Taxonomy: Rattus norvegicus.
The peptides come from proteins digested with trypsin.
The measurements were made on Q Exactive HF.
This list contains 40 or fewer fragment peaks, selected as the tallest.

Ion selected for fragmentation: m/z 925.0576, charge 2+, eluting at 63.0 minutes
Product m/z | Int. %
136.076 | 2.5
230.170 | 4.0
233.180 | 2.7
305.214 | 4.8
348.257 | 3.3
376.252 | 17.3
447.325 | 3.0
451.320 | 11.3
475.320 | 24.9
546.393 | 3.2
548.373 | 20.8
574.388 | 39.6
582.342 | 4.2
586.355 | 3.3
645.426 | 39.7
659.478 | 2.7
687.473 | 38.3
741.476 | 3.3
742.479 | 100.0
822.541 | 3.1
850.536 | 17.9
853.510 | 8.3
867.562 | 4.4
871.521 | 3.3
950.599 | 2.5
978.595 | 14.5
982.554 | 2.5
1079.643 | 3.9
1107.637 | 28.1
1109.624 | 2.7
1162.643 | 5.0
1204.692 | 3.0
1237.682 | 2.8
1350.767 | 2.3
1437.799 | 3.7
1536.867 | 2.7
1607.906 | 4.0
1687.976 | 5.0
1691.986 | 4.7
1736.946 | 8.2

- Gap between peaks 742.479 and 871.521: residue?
  The gap equals 129.042 and corresponds to glutamate (E), which has a residue mass of 129.043.

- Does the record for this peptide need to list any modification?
  Yes, a TMTpro tag on the N-terminus and a TMTpro tag on K11.

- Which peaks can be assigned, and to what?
  451.320	y1
548.373	y2
645.426	y3
742.479	y4
871.521	y5
1162.643	y7
376.252	b1
475.320	b2
574.388	b3
687.473	b4
850.536	b5
978.595	b6
1107.637	b7
1204.692	b8
853.510	y5-H2O
982.554	y6-NH3
348.257	a1
447.325	a2
546.393	a3
659.478	a4
822.541	a5
950.599	a6
1079.643	a7
136.076	immonium Y
305.214	intact tag

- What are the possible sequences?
    (tmtpro)-AVVIYQEPPPK(tmtpro)	99%

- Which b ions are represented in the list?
  b1, b2, b3, b4, b5, b6, b7 and b8.

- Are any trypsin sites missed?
  None were missed.

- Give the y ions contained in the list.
  y1, y2, y3, y4, y5 and y7.

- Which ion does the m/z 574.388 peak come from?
  Peak at m/z 574.388, assigned b3: the first 3 residues (AVV), charge 1+.